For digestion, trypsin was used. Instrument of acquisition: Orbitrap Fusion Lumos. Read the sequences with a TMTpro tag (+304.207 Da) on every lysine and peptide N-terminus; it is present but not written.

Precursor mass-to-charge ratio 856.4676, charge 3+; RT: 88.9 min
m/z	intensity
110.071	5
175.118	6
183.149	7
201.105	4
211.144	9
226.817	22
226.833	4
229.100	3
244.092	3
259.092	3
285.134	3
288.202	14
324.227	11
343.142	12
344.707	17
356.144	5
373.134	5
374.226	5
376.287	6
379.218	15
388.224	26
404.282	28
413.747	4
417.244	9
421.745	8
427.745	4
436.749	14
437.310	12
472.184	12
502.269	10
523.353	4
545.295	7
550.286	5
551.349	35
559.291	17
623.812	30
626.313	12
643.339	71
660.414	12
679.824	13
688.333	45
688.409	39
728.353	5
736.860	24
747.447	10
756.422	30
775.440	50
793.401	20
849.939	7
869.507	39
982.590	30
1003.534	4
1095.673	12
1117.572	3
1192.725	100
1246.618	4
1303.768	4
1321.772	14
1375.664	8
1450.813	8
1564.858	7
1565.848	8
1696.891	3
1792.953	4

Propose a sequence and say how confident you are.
{"VFHSPMNEEPLLLIPEELR": "99%"}

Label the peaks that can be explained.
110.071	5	imm. H
175.118	6	y1+
183.149	7	PL-CO internal
201.105	4	PM-CO internal
211.144	9	PL internal
226.817	22	unassigned
226.833	4	unassigned
229.100	3	PM internal
244.092	3	NE internal
259.092	3	EE internal
285.134	3	FH internal
288.202	14	y2+
324.227	11	PLL internal
343.142	12	PMN internal
344.707	17	b3++
356.144	5	EEP internal
373.134	5	NEE internal
374.226	5	unassigned
376.287	6	a1+
379.218	15	b4-H2O++
388.224	26	b4++
404.282	28	b1+
413.747	4	unassigned
417.244	9	y3+
421.745	8	unassigned
427.745	4	b5-H2O++
436.749	14	b5++
437.310	12	PLLL internal
472.184	12	PMNE internal
502.269	10	b6++
523.353	4	a2+
545.295	7	unassigned
550.286	5	b7-H2O++
551.349	35	b2+
559.291	17	b7++
623.812	30	b8++
626.313	12	y5-NH3+
643.339	71	y5+
660.414	12	a3+
679.824	13	b9-NH3++
688.333	45	b9++
688.409	39	b3+
728.353	5	b10-NH3++
736.860	24	b10++
747.447	10	a4+
756.422	30	y6+
775.440	50	b4+
793.401	20	b11++
849.939	7	b12++
869.507	39	y7+
982.590	30	y8+
1003.534	4	b6+
1095.673	12	y9+
1117.572	3	b7+
1192.725	100	y10+
1246.618	4	b8+
1303.768	4	y11-H2O+
1321.772	14	y11+
1375.664	8	b9+
1450.813	8	y12+
1564.858	7	y13+
1565.848	8	y13+ isotope
1696.891	3	unassigned
1792.953	4	y15+